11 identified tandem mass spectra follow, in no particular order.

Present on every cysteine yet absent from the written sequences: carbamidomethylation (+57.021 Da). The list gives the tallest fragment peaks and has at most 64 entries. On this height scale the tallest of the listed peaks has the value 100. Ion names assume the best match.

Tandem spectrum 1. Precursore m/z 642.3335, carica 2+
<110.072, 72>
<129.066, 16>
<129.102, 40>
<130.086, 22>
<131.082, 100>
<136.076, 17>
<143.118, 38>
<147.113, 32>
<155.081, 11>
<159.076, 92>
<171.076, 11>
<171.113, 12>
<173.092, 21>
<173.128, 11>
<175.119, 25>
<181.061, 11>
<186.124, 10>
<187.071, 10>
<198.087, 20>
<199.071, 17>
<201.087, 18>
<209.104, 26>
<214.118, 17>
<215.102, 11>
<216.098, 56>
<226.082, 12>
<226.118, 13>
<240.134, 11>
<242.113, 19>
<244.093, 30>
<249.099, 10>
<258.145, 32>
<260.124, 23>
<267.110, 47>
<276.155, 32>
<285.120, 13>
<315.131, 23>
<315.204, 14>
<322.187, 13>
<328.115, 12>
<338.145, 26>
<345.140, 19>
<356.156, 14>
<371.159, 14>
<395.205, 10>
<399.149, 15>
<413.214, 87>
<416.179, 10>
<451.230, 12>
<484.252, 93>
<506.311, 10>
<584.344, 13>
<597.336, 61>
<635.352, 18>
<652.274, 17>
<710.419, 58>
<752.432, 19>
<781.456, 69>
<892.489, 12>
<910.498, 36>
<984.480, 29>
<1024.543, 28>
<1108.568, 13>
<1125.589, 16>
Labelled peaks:
| m/z | ion |
|---|---|
| 110.072 | H immonium |
| 129.102 | y(1)-H2O |
| 130.086 | y(1)-NH3 |
| 131.082 | a(2) |
| 147.113 | y(1) |
| 155.081 | AT-H2O internal |
| 159.076 | b(2) |
| 173.092 | AT internal |
| 198.087 | TN-H2O internal |
| 201.087 | EA internal |
| 209.104 | AH internal |
| 216.098 | TN internal |
| 226.082 | NE-H2O internal |
| 242.113 | b(3)-H2O |
| 244.093 | NE internal |
| 249.099 | HE-H2O internal |
| 258.145 | y(2)-H2O |
| 260.124 | b(3) |
| 267.110 | HE internal |
| 276.155 | y(2) |
| 315.131 | NEA internal |
| 322.187 | IAH internal |
| 338.145 | AHE internal |
| 345.140 | TNE internal |
| 356.156 | b(4)-H2O |
| 395.205 | y(3)-H2O |
| 413.214 | y(3) |
| 416.179 | ATNE internal |
| 451.230 | IAHE internal |
| 484.252 | y(4) |
| 597.336 | y(5) |
| 710.419 | y(6) |
| 781.456 | y(7) |
| 892.489 | y(8)-H2O |
| 910.498 | y(8) |
| 1024.543 | y(9) |
| 1108.568 | y(10)-NH3 |
| 1125.589 | y(10) |
Candidate: SATNEALIAHEK
Est. probability: 0.99
Elemental formula: C54H90N16O20; Mass error: +0.6 ppm; Matched intensity: 77%; Bonds covered: 10 of 11

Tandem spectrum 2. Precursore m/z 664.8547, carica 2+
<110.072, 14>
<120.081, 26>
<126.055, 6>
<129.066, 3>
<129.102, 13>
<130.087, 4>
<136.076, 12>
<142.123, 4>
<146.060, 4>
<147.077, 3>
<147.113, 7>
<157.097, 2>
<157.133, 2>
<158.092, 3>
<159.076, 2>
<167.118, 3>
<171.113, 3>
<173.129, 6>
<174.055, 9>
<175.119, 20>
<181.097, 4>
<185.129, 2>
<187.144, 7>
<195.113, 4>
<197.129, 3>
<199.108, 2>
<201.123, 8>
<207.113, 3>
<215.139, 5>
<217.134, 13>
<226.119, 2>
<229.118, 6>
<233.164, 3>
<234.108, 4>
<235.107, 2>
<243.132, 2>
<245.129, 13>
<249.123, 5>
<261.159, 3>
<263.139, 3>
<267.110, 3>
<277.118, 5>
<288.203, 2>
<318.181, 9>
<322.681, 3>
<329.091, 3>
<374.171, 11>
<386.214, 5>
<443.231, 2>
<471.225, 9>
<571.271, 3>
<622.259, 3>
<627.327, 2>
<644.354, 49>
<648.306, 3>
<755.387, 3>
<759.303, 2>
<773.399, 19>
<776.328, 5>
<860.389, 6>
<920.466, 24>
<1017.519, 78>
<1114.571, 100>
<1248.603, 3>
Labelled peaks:
| m/z | ion |
|---|---|
| 120.081 | F immonium |
| 158.092 | y(1)-NH3 |
| 167.118 | PP-CO internal |
| 171.113 | TP-CO internal |
| 175.119 | y(1) |
| 181.097 | TP-H2O internal |
| 187.144 | a(2) |
| 195.113 | PP internal |
| 197.129 | b(2)-H2O |
| 199.108 | TP internal |
| 215.139 | b(2) |
| 217.134 | PF-CO internal |
| 245.129 | PF internal |
| 249.123 | FE-CO internal |
| 277.118 | FE internal |
| 288.203 | y(2) |
| 322.681 | y(5)^2 |
| 374.171 | PFE internal |
| 443.231 | TPPF internal |
| 471.225 | PPFE internal |
| 627.327 | y(5)-NH3 |
| 644.354 | y(5) |
| 755.387 | y(6)-H2O |
| 773.399 | y(6) |
| 920.466 | y(7) |
| 1017.519 | y(8) |
| 1114.571 | y(9) |
Candidate: LTPPFEPCVLR
Est. probability: 0.99
Elemental formula: C61H97N15O16S; Mass error: -0.7 ppm; Matched intensity: 71%; Bonds covered: 7 of 10

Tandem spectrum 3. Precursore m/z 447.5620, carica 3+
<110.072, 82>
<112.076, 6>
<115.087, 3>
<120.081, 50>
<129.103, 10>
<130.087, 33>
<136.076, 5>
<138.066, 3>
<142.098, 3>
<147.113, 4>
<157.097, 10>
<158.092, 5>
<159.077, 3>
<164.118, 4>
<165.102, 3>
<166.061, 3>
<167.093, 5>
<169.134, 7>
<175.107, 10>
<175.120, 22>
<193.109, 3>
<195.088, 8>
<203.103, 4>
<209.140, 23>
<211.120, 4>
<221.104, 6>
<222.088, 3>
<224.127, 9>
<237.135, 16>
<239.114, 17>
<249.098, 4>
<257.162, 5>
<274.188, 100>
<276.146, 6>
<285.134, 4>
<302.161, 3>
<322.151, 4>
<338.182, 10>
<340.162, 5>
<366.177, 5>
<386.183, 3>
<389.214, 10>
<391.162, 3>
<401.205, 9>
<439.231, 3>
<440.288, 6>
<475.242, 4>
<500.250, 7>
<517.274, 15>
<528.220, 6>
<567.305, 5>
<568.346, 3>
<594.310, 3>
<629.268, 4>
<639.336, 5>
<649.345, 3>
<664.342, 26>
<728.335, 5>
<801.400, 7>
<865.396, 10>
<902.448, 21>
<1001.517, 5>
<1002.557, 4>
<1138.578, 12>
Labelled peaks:
| m/z | ion |
|---|---|
| 110.072 | H immonium |
| 120.081 | F immonium |
| 158.092 | y(1)-NH3 |
| 175.107 | a(2) |
| 175.120 | y(1) |
| 203.103 | b(2) |
| 209.140 | HV-CO internal |
| 211.120 | TH-CO internal |
| 221.104 | TH-H2O internal |
| 237.135 | HV internal |
| 239.114 | TH internal |
| 257.162 | y(2)-NH3 |
| 274.188 | y(2) |
| 285.134 | HF internal |
| 322.151 | b(3)-H2O |
| 338.182 | THV internal |
| 340.162 | b(3) |
| 386.183 | THF internal |
| 389.214 | y(3) |
| 391.162 | FQD internal |
| 401.205 | y(6)^2 |
| 439.231 | b(4) |
| 475.242 | HVTH internal |
| 500.250 | y(4)-NH3 |
| 517.274 | y(4) |
| 528.220 | HFQD internal |
| 664.342 | y(5) |
| 801.400 | y(6) |
| 902.448 | y(7) |
| 1001.517 | y(8) |
| 1138.578 | y(9) |
Candidate: TTHVTHFQDVR
Est. probability: 0.99
Elemental formula: C58H89N19O18; Mass error: +0.7 ppm; Matched intensity: 72%; Bonds covered: 9 of 10

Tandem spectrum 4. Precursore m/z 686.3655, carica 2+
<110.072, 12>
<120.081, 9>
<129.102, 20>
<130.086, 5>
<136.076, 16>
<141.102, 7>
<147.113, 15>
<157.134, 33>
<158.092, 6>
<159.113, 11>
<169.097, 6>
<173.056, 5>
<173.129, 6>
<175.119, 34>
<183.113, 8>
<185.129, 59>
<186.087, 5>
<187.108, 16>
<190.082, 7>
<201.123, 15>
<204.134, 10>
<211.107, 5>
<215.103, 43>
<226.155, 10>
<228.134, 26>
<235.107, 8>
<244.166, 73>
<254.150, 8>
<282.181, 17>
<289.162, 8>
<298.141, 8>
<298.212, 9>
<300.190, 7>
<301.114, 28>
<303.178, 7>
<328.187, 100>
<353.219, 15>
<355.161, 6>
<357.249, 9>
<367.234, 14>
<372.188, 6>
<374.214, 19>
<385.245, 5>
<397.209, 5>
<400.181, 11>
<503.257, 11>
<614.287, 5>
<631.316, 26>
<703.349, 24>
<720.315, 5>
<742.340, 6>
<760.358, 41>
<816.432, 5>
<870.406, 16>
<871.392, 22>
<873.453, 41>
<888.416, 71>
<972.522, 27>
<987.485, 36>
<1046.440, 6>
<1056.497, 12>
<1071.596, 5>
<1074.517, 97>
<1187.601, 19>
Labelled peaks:
| m/z | ion |
|---|---|
| 157.134 | a(2) |
| 158.092 | y(1)-NH3 |
| 159.113 | SV-CO internal |
| 169.097 | SV-H2O internal |
| 173.129 | IS-CO internal |
| 175.119 | y(1) |
| 183.113 | IS-H2O internal |
| 185.129 | b(2) |
| 187.108 | SV internal |
| 201.123 | IS internal |
| 228.134 | VQ internal |
| 282.181 | ISV-H2O internal |
| 298.212 | b(3) |
| 300.190 | ISV internal |
| 303.178 | y(2) |
| 357.249 | a(4) |
| 367.234 | b(4)-H2O |
| 374.214 | y(3) |
| 385.245 | b(4) |
| 503.257 | y(4) |
| 614.287 | y(5)-NH3 |
| 631.316 | y(5) |
| 760.358 | y(6) |
| 870.406 | y(7)-H2O |
| 871.392 | y(7)-NH3 |
| 888.416 | y(7) |
| 987.485 | y(8) |
| 1056.497 | y(9)-H2O |
| 1074.517 | y(9) |
| 1187.601 | y(10) |
Candidate: LAISVQEQEAQR
Est. probability: 0.99
Elemental formula: C57H98N18O21; Mass error: +0.8 ppm; Matched intensity: 54%; Bonds covered: 10 of 11

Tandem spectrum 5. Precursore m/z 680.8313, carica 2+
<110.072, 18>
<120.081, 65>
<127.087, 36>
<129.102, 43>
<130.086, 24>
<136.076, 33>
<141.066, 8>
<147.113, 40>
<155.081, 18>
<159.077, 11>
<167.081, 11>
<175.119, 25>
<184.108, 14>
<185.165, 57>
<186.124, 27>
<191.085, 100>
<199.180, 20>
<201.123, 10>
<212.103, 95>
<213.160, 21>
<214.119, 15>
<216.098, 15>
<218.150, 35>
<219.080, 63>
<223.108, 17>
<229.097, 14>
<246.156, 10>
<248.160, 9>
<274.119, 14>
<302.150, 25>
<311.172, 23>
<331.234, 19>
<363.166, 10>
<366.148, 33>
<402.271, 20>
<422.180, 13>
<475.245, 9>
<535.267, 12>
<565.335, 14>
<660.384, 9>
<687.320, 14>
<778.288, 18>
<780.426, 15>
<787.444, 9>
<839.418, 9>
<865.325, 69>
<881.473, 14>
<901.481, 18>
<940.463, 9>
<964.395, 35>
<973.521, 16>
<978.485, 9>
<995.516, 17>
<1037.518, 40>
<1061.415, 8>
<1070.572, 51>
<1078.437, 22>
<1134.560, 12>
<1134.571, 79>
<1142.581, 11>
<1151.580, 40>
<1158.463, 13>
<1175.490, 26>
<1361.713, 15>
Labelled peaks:
| m/z | ion |
|---|---|
| 120.081 | F immonium |
| 129.102 | y(1)-H2O |
| 130.086 | y(1)-NH3 |
| 136.076 | Y immonium |
| 147.113 | y(1) |
| 155.081 | b(2)-CH4SO |
| 191.085 | a(2) |
| 201.123 | y(2)-NH3 |
| 218.150 | y(2) |
| 219.080 | b(2) |
| 302.150 | b(3)-CH4SO |
| 331.234 | y(3) |
| 363.166 | FNT internal |
| 366.148 | b(3) |
| 402.271 | y(4) |
| 565.335 | y(5) |
| 780.426 | y(7) |
| 881.473 | y(8) |
| 978.485 | y(9)-NH3 |
| 995.516 | y(9) |
| 1142.581 | y(10) |
Candidate: M[Oxidation]AFNTSQYALAK
Est. probability: 0.99
Elemental formula: C60H93N15O19S; Mass error: -0.9 ppm; Matched intensity: 38%; Bonds covered: 9 of 11

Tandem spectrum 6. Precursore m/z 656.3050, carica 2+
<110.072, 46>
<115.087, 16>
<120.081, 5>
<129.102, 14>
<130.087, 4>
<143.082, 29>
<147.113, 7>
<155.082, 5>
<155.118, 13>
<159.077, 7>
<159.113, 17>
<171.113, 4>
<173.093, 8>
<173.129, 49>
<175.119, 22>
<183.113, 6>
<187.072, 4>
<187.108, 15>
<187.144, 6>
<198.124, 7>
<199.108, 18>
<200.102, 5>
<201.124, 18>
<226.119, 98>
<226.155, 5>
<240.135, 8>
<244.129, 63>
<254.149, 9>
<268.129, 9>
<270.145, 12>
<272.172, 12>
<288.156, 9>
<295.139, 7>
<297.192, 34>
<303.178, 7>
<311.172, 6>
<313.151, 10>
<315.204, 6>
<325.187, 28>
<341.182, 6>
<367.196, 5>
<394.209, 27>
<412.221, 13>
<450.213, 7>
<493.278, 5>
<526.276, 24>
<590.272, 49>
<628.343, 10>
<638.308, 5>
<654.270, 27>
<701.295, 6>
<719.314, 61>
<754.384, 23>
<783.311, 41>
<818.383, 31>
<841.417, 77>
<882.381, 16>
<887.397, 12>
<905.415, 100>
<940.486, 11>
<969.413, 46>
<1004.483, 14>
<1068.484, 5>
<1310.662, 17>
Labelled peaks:
| m/z | ion |
|---|---|
| 115.087 | a(2) |
| 143.082 | b(2) |
| 175.119 | y(1) |
| 226.119 | b(3)-H2O |
| 244.129 | b(3) |
| 270.145 | TVS-H2O internal |
| 288.156 | TVS internal |
| 303.178 | y(2) |
| 325.187 | b(4)-H2O |
| 412.221 | b(5)-H2O |
| 450.213 | y(3) |
| 590.272 | y(5)-CH4SO |
| 654.270 | y(5) |
| 719.314 | y(6)-CH4SO |
| 783.311 | y(6) |
| 818.383 | y(7)-CH4SO |
| 882.381 | y(7) |
| 905.415 | y(8)-CH4SO |
| 969.413 | y(8) |
| 1004.483 | y(9)-CH4SO |
| 1068.484 | y(9) |
Candidate: AATVSVEGM[Oxidation]M[Oxidation]QR
Est. probability: 0.99
Elemental formula: C51H90N16O20S2; Mass error: -0.3 ppm; Matched intensity: 54%; Bonds covered: 9 of 11

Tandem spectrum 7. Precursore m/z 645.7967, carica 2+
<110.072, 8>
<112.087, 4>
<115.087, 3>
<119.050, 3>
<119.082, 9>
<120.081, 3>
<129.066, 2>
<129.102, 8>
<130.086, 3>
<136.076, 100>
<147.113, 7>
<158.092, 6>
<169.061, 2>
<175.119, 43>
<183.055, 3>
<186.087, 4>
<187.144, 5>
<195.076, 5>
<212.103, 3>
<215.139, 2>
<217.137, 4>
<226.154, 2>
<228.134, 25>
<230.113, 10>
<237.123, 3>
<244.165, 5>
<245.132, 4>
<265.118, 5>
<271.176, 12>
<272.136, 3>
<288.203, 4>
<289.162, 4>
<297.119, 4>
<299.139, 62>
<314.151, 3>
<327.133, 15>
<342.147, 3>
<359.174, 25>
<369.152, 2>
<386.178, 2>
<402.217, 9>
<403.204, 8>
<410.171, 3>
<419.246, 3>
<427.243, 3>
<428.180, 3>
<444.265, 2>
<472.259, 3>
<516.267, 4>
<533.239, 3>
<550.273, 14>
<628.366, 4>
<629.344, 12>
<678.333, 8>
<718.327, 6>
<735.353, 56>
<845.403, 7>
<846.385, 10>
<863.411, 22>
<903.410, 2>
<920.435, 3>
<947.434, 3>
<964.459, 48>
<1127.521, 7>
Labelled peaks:
| m/z | ion |
|---|---|
| 112.087 | R-NH3 immonium |
| 120.081 | F immonium |
| 136.076 | Y immonium |
| 158.092 | y(1)-NH3 |
| 175.119 | y(1) |
| 186.087 | QG internal |
| 212.103 | TQ-H2O internal |
| 230.113 | TQ internal |
| 237.123 | YT-CO internal |
| 265.118 | YT internal |
| 272.136 | y(2)-NH3 |
| 289.162 | y(2) |
| 299.139 | a(2) |
| 327.133 | b(2) |
| 386.178 | y(3)-NH3 |
| 403.204 | y(3) |
| 410.171 | b(3)-H2O |
| 428.180 | b(3) |
| 550.273 | y(4) |
| 678.333 | y(5) |
| 718.327 | y(6)-NH3 |
| 735.353 | y(6) |
| 846.385 | y(7)-NH3 |
| 863.411 | y(7) |
| 947.434 | y(8)-NH3 |
| 964.459 | y(8) |
| 1127.521 | y(9) |
Candidate: YYTQGQFNNR
Est. probability: 0.99
Elemental formula: C57H79N17O18; Mass error: -0.0 ppm; Matched intensity: 69%; Bonds covered: 9 of 9

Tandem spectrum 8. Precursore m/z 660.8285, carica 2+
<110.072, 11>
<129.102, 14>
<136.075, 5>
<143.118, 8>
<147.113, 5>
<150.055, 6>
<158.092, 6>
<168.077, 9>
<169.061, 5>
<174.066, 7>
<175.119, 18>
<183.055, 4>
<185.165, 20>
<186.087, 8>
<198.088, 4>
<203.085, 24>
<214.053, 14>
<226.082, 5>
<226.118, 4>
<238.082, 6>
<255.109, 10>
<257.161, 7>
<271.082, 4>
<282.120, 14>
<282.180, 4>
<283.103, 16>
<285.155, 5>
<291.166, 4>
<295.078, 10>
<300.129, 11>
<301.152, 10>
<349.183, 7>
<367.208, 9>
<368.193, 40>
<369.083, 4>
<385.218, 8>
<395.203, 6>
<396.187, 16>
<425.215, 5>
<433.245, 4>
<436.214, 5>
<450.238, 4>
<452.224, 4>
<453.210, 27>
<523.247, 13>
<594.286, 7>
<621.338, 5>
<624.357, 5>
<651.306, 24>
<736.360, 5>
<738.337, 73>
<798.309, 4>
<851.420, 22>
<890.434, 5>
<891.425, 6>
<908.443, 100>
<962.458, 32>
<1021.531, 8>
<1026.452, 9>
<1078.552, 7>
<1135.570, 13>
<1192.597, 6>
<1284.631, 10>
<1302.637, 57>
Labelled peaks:
| m/z | ion |
|---|---|
| 158.092 | a(2) |
| 168.077 | b(2)-H2O |
| 169.061 | b(2)-NH3 |
| 175.119 | y(1) |
| 186.087 | b(2) |
| 226.082 | b(3)-NH3 |
| 282.120 | b(4)-H2O |
| 283.103 | b(4)-NH3 |
| 285.155 | GGGI internal |
| 300.129 | b(4) |
| 349.183 | y(3) |
| 395.203 | b(5)-H2O |
| 396.187 | b(5)-NH3 |
| 436.214 | y(4) |
| 452.224 | b(6)-H2O |
| 453.210 | b(6)-NH3 |
| 523.247 | y(5) |
| 594.286 | y(6) |
| 651.306 | y(7) |
| 738.337 | y(8) |
| 851.420 | y(9) |
| 890.434 | y(10)-H2O |
| 891.425 | y(10)-NH3 |
| 908.443 | y(10) |
| 1021.531 | y(11) |
| 1078.552 | y(12) |
| 1135.570 | y(13) |
| 1192.597 | y(14) |
Candidate: QGGGIGLSGASSSSR
Est. probability: 0.99
Elemental formula: C51H89N19O22; Mass error: -0.4 ppm; Matched intensity: 54%; Bonds covered: 13 of 14

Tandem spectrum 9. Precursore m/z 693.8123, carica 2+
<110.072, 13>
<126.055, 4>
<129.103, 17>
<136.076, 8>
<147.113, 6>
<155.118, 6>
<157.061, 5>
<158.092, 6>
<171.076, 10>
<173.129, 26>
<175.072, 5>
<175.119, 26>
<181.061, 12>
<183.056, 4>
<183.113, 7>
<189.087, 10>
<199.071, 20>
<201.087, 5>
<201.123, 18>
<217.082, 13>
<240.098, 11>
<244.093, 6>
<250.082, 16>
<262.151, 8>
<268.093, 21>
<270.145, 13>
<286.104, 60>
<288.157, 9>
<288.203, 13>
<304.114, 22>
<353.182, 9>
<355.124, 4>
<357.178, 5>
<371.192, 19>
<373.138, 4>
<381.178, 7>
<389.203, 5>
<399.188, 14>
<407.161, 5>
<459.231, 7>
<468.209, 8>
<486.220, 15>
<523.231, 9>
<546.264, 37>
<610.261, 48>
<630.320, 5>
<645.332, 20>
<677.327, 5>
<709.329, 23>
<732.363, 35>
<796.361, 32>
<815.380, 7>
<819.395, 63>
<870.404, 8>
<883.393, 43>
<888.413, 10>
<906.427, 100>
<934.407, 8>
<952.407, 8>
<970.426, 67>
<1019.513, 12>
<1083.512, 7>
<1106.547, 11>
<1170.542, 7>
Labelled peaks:
| m/z | ion |
|---|---|
| 157.061 | SS-H2O internal |
| 158.092 | y(1)-NH3 |
| 173.129 | SL-CO internal |
| 175.072 | SS internal |
| 175.119 | y(1) |
| 183.113 | SL-H2O internal |
| 189.087 | a(2) |
| 199.071 | b(2)-H2O |
| 201.123 | SL internal |
| 217.082 | b(2) |
| 262.151 | y(2) |
| 270.145 | SSL-H2O internal |
| 286.104 | b(3)-H2O |
| 288.157 | SSL internal |
| 304.114 | b(3) |
| 399.188 | b(4)-H2O |
| 459.231 | y(4)-CH4SO |
| 486.220 | b(5)-H2O |
| 523.231 | y(4) |
| 546.264 | y(5)-CH4SO |
| 610.261 | y(5) |
| 645.332 | y(6)-CH4SO |
| 709.329 | y(6) |
| 732.363 | y(7)-CH4SO |
| 796.361 | y(7) |
| 819.395 | y(8)-CH4SO |
| 883.393 | y(8) |
| 906.427 | y(9)-CH4SO |
| 952.407 | y(9)-H2O |
| 970.426 | y(9) |
| 1019.513 | y(10)-CH4SO |
| 1083.512 | y(10) |
| 1106.547 | y(11)-CH4SO |
| 1170.542 | y(11) |
Candidate: ESSLSSSVSNM[Oxidation]SR
Est. probability: 0.99
Elemental formula: C52H91N17O25S; Mass error: +0.6 ppm; Matched intensity: 75%; Bonds covered: 10 of 12

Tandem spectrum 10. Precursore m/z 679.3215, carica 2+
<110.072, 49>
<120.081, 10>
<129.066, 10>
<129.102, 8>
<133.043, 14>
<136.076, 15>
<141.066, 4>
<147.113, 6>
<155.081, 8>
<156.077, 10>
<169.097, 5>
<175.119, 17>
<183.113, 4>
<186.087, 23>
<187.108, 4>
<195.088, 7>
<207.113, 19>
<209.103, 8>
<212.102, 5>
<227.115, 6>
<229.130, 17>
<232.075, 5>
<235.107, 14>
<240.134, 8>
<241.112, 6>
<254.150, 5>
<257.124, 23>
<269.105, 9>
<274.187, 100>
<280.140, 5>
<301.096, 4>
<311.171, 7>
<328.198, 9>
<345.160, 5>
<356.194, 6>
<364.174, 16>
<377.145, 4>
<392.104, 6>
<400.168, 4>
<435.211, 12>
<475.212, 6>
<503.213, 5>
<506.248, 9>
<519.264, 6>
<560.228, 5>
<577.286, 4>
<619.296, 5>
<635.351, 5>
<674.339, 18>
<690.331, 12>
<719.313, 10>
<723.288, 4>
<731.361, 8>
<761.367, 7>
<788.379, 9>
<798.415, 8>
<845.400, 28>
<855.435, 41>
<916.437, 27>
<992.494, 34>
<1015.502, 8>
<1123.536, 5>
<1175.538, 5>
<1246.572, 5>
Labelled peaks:
| m/z | ion |
|---|---|
| 110.072 | H immonium |
| 120.081 | F immonium |
| 136.076 | Y immonium |
| 175.119 | y(1) |
| 195.088 | HG internal |
| 207.113 | a(2) |
| 235.107 | b(2) |
| 241.112 | MH-CO internal |
| 269.105 | MH internal |
| 274.187 | y(2) |
| 560.228 | b(5) |
| 635.351 | y(5) |
| 723.288 | b(6) |
| 798.415 | y(6) |
| 855.435 | y(7) |
| 992.494 | y(8) |
| 1123.536 | y(9) |
Candidate: AYMHGYFVDVR
Est. probability: 0.99
Elemental formula: C63H88N16O16S; Mass error: -0.0 ppm; Matched intensity: 45%; Bonds covered: 7 of 10

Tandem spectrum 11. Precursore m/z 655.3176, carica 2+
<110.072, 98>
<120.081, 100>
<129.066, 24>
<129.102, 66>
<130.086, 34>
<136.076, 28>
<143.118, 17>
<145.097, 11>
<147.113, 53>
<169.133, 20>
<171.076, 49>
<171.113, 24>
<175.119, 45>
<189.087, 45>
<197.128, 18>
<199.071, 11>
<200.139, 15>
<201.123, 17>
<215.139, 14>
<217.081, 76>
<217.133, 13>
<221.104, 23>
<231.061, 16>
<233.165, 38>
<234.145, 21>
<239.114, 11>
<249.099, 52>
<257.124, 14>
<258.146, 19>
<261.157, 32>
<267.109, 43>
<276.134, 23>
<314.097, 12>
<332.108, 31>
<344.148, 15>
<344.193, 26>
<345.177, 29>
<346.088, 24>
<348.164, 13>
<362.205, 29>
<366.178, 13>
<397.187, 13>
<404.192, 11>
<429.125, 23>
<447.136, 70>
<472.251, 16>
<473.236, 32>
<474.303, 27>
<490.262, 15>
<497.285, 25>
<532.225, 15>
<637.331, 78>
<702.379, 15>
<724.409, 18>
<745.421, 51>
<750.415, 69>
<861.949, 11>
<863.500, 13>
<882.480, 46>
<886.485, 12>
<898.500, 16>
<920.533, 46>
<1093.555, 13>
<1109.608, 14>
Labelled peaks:
| m/z | ion |
|---|---|
| 120.081 | F immonium |
| 129.102 | y(1)-H2O |
| 130.086 | y(1)-NH3 |
| 147.113 | y(1) |
| 189.087 | a(2) |
| 199.071 | b(2)-H2O |
| 217.081 | b(2) |
| 231.061 | DD internal |
| 234.145 | y(2) |
| 257.124 | QQ internal |
| 276.134 | FQ internal |
| 314.097 | b(3)-H2O |
| 332.108 | b(3) |
| 344.148 | DDI internal |
| 344.193 | y(3)-H2O |
| 345.177 | y(3)-NH3 |
| 346.088 | DDD internal |
| 362.205 | y(3) |
| 404.192 | FQQ internal |
| 429.125 | b(4)-H2O |
| 447.136 | b(4) |
| 472.251 | y(4)-H2O |
| 473.236 | y(4)-NH3 |
| 490.262 | y(4) |
| 637.331 | y(5) |
| 750.415 | y(6) |
| 863.500 | y(7) |
| 1093.555 | y(9) |
Candidate: TDDDIIFQQSK
Est. probability: 0.99
Elemental formula: C56H88N14O22; Mass error: +0.7 ppm; Matched intensity: 50%; Bonds covered: 9 of 10

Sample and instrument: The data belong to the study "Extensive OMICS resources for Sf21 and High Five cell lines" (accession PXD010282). The study covers Spodoptera frugiperda and Trichoplusia ni. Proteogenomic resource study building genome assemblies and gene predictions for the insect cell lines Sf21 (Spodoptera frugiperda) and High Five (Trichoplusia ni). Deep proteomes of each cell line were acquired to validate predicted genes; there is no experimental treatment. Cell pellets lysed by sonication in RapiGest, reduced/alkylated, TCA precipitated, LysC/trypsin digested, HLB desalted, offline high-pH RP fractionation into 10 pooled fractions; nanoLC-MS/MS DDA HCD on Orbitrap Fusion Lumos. For digestion, trypsin was used. Where isotope peaks gave a fragment's charge, it was converted to its singly charged m/z.